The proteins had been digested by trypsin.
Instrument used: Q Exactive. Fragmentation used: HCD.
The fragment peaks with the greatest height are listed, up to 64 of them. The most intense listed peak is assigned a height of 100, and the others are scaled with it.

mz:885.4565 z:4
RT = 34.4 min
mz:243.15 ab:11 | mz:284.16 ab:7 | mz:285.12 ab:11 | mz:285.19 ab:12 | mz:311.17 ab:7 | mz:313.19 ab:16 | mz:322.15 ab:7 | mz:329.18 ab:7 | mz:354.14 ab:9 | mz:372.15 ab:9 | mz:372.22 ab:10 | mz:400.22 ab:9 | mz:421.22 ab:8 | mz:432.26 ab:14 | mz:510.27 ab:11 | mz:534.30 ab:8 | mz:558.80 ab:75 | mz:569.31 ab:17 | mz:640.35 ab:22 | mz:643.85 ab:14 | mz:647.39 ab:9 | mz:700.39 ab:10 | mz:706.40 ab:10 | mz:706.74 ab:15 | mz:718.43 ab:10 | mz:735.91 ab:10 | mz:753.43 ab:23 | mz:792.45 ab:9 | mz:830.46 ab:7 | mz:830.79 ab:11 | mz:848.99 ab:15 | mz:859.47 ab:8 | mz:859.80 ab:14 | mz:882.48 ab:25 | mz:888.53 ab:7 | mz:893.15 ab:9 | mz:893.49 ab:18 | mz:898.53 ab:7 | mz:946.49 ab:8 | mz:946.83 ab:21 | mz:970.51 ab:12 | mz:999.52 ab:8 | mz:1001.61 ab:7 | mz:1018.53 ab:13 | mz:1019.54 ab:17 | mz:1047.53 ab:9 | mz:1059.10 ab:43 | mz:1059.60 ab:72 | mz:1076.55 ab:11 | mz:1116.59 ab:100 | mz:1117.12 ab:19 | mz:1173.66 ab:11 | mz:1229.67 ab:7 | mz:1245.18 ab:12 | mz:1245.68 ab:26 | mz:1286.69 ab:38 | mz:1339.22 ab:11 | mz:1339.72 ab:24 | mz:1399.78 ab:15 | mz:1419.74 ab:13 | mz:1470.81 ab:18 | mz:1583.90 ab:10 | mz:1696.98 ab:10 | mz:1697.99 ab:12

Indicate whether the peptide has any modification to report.
Yes, report carbamidomethylation on C10.

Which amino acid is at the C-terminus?
Arginine, symbol R.

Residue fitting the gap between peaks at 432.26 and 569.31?
The spacing of 137.05 matches histidine (H), whose residue mass is 137.06.

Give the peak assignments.
285.19 is a4, 313.19 is b4, 322.15 is int. PSH, 372.22 is a5, 400.22 is b5, 421.22 is int. PSHV, 432.26 is y4, 510.27 is y9(2+), 534.30 is int. PSHVL, 558.80 is y10(2+), 569.31 is y5, 640.35 is y6, 643.85 is y12(2+), 647.39 is int. PSHVLL, 700.39 is y13(2+), 706.40 is y20(3+), 706.74 is y20(3+) 13C, 735.91 is y14(2+), 753.43 is y7, 792.45 is y15(2+), 830.46 is y24(3+), 830.79 is y24(3+) 13C, 848.99 is y16(2+), 859.47 is y25(3+), 859.80 is y25(3+) 13C, 882.48 is y8, 893.15 is y26(3+), 893.49 is y26(3+) 13C, 898.53 is y17(2+), 946.49 is y27(3+), 946.83 is y27(3+) 13C, 1019.54 is y9, 1059.10 is y20(2+), 1059.60 is y20(2+) 13C, 1116.59 is y10, 1229.67 is y11, 1245.18 is y24(2+), 1245.68 is y24(2+) 13C, 1286.69 is y12, 1339.22 is y26(2+), 1339.72 is y26(2+) 13C, 1399.78 is y13, 1470.81 is y14, 1583.90 is y15, 1696.98 is y16, 1697.99 is y16 13C

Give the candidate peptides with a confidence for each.
1) GIAASSGSAC(cam)TSGSLDPSHVLLAIGLPHEIAHGSLR | very high

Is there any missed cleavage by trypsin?
Missed cleavages: none.

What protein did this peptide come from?
Cysteine desulfurase IscS (iscS, A3DDC6, Acetivibrio thermocellus), residues 319 to 354.

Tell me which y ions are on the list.
y4, y5, y6, y7, y8, y9, y10, y11, y12, y13, y14, y15, y16, y17, y20, y24, y25, y26 and y27.

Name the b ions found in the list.
b4 and b5.